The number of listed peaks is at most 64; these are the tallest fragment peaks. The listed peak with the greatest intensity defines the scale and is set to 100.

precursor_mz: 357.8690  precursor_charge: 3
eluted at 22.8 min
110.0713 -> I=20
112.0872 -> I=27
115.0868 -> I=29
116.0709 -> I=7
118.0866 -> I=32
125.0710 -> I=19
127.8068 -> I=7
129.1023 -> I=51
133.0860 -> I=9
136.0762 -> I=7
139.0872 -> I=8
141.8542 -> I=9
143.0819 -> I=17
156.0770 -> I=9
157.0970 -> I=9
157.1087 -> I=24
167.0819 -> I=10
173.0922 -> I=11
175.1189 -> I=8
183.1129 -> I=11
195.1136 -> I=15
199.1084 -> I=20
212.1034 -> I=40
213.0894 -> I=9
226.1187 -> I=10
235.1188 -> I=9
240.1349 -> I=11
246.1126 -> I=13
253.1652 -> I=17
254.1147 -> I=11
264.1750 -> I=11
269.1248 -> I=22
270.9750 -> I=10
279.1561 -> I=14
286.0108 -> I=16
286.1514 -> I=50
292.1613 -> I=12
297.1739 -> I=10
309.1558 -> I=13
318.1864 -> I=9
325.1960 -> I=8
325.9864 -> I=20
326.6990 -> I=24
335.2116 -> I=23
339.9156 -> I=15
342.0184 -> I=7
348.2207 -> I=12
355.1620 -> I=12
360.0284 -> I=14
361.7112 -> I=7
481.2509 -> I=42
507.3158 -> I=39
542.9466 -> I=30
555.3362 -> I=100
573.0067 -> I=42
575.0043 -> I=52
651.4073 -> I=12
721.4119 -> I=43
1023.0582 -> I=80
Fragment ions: 112.09 [immonium R-NH3]; 118.09 [y1+]; 269.12 [b2-NH3+]; 286.15 [b2+]; 318.19 [b5-NH3++]; 326.70 [b5++]; 555.34 [b4+]
Matches:
  REIRPNSTV, 98%
PTMs: none | Formula: C44H78N16O15 | Calculated mass: 1070.5833 Da | Precursor mass error: +1.8 ppm | Intensity explained: 21% | Backbone bonds with an ion: 4 of 8 | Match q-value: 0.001 | Protein: Coagulation factor XIII A chain (F13A1, P00488) | Taxon: Homo sapiens | Observed mass: 1070.585 Da

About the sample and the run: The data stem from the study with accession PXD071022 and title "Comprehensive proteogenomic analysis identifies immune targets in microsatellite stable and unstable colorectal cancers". The sample was taken from Homo sapiens. Recorded for this sample: material: primary tumor tissue (large intestine); clinical group: mucinous adenocarcinoma; extract: HLA class I peptides (W6/32 immunoprecipitation). Protease digestion: not performed. Which instrument? Orbitrap Ascend.